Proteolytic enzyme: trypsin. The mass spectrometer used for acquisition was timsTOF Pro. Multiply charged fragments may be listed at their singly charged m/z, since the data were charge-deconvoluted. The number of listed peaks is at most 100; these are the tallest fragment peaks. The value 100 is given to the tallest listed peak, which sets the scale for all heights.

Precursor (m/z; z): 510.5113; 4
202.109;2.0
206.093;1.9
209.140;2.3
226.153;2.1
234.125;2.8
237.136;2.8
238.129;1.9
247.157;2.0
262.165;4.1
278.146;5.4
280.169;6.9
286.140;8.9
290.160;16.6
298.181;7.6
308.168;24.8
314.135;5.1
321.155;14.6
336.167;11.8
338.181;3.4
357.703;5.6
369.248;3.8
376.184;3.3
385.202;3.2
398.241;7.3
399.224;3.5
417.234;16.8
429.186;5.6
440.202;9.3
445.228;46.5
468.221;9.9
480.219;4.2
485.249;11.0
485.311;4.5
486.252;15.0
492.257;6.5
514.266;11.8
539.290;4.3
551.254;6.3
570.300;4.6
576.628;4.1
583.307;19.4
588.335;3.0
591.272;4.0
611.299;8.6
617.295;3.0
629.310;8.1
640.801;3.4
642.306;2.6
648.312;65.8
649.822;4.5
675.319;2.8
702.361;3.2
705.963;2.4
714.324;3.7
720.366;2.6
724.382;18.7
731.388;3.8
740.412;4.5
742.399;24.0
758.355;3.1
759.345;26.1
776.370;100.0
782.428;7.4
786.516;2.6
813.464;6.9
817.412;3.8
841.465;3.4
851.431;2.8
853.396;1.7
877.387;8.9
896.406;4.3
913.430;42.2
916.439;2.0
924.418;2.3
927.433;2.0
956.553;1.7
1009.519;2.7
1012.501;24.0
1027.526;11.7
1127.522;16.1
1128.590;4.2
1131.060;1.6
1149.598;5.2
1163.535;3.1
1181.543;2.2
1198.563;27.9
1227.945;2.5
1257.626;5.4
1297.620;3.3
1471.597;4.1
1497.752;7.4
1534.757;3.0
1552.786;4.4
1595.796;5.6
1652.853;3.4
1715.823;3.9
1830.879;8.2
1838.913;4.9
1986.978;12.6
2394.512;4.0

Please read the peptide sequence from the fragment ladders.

Precursor m/z 510.5113, charge 4+, neutral mass 2038.016 Da.

Reading the y ions from the C-terminus, with water plus a proton (19.018) as the start:
y2 338.181: +319.163 = a mass that would fit R + Y
y3 485.249: +147.068 = F
y4 648.312: +163.063 = Y
y5 776.370: +128.058 = Q
y6 913.430: +137.060 = H
y7 1012.501: +99.071 = V
y8 1127.522: +115.021 = D
y9 1198.563: +71.041 = A
y10 1297.620: +99.057 = V
y12 1497.752: +200.132 = a mass that would fit L/I + S, or T + V
What remains between the final y ion and the whole peptide (MH+)? 541.27 = unidentified residues

b series, N-terminal residue first, counted from a proton (1.007):
b ion 308.168: +307.161 = unidentified residues
b ion 445.228: +137.060 = H
b ion 629.310: +184.082 = a mass that would fit P + S
b ion 742.399: +113.089 = L/I
b ion 841.465: +99.066 = V
b ion 1027.526: +186.061 = a mass that would fit W, or A + D, or E + G

Joining the ladders at b 445.228 and y 1497.752: 97.05 = P
Joining the ladders at b 629.310 and y 1497.752: 87.03 = S

What the steps support is (307.161 Da)HPSLVADVHQYF(319.163 Da); they leave the rest open. L = Leu or Ile.

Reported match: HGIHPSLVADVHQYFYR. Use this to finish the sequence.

- HGI: calculated 307.164, observed 307.161
- YR: calculated 319.164, observed 319.163
Total: 2038.017 Da calculated, 2038.016 Da from the precursor.

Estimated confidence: 0.99
Annotation: internal VH-CO at 209.140 | internal VH at 237.136 | internal VAD at 286.140 | b3-H2O at 290.160 | b3 at 308.168 | y2-NH3 at 321.155 | y2 at 338.181 | internal LVAD at 399.224 | a4 at 417.234 | internal HQY at 429.186 | b4 at 445.228 | y3-NH3 at 468.221 | internal DVHQ at 480.219 | y3 at 485.249 | b10++ at 514.266 | internal PSLVAD at 583.307 | y9-NH3++ at 591.272 | b6-H2O at 611.299 | b6 at 629.310 | y10-NH3++ at 640.801 | y4 at 648.312 | b7-H2O at 724.382 | b7 at 742.399 | y5-NH3 at 759.345 | y5 at 776.370 | b8 at 841.465 | b15++ at 851.431 | y6-NH3 at 896.406 | y6 at 913.430 | b10-H2O at 1009.519 | y7 at 1012.501 | b10 at 1027.526 | y8 at 1127.522 | y9-NH3 at 1181.543 | y9 at 1198.563 | y10 at 1297.620 | y12 at 1497.752